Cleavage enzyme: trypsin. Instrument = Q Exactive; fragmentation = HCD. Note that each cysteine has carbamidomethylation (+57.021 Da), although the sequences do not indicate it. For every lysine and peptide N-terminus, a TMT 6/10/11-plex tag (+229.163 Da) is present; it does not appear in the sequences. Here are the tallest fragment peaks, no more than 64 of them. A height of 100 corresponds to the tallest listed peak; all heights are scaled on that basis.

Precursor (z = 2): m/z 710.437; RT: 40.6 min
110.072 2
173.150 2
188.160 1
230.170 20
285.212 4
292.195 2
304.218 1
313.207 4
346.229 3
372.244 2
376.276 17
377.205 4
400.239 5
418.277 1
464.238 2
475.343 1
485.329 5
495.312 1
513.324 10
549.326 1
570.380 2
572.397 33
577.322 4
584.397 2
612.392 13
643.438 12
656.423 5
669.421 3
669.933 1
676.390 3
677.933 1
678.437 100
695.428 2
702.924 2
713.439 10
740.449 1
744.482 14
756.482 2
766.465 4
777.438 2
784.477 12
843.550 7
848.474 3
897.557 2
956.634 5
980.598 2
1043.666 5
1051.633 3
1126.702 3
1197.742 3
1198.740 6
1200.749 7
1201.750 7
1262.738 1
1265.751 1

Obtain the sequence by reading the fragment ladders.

Neutral precursor mass: 1418.859 Da, from m/z 710.437 at charge 2+.

Start at 19.018 (water plus a proton) and follow the y series from the C-terminus:
y1 376.276: +357.258 = K(+229.16)
y2 475.343: +99.067 = V
y3 572.397: +97.054 = P
y4 643.438: +71.041 = A
y5 744.482: +101.044 = T
y6 843.550: +99.068 = V
y7 956.634: +113.084 = L/I
y8 1043.666: +87.032 = S
Mass difference, last y ion to MH+: 376.20 = M(+15.99) with the terminal +229.16

Series: b; read from: N-terminus; start: a proton (1.007):
b1 377.205: +376.198 = M(+15.99) with the terminal +229.16
b2 464.238: +87.033 = S
b3 577.322: +113.084 = L/I
b4 676.390: +99.068 = V
b5 777.438: +101.048 = T
b6 848.474: +71.036 = A
From the last b ion up to MH+ less water: 553.38 = residues left unassigned

Result: M[+15.9949]SLVTAPVK, 1418.857 Da (calculated). The masses do not tell L from I, so that choice is not read from the ladders.

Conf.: confident, 99%
Annotation: 230.170 (tag ion) | 376.276 (y1) | 377.205 (b1) | 400.239 (b2-64) | 464.238 (b2) | 475.343 (y2) | 513.324 (b3-64) | 549.326 (a3) | 572.397 (y3) | 577.322 (b3) | 612.392 (b4-64) | 643.438 (y4) | 676.390 (b4) | 678.437 (prec-64^2+) | 713.439 (b5-64) | 744.482 (y5) | 777.438 (b5) | 784.477 (b6-64) | 843.550 (y6) | 848.474 (b6) | 956.634 (y7) | 980.598 (b8-64) | 1043.666 (y8)